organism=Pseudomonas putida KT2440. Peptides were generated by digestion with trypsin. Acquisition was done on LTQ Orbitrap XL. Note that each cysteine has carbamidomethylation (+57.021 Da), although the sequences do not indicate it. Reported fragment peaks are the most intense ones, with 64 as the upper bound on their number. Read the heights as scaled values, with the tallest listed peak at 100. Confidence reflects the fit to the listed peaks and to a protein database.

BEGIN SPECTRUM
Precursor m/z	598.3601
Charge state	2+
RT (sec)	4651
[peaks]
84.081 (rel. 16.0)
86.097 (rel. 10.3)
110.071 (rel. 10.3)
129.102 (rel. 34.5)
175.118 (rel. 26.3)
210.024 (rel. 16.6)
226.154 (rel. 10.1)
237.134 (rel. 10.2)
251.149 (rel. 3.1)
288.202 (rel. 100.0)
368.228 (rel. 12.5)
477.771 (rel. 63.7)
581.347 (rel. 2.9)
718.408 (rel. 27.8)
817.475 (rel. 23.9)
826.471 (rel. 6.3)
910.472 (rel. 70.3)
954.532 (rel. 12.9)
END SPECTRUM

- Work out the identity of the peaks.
  175.118 = y1+ +R, 288.202 = y2+ +L, 718.408 = y6+, 817.475 = y7+ +V, 954.532 = y8+ +H, 477.771 = y8++, 237.134 = int. HV, 251.149 = int. IH, 84.081 = immonium K-NH3, 86.097 = immonium L/I, 110.071 = immonium H

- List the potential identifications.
  #1 KIHVTDTILR, high

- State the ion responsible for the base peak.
  The peak at m/z 288.202 comes from y2+, that is, the last 2 residues (LR), charge 1+.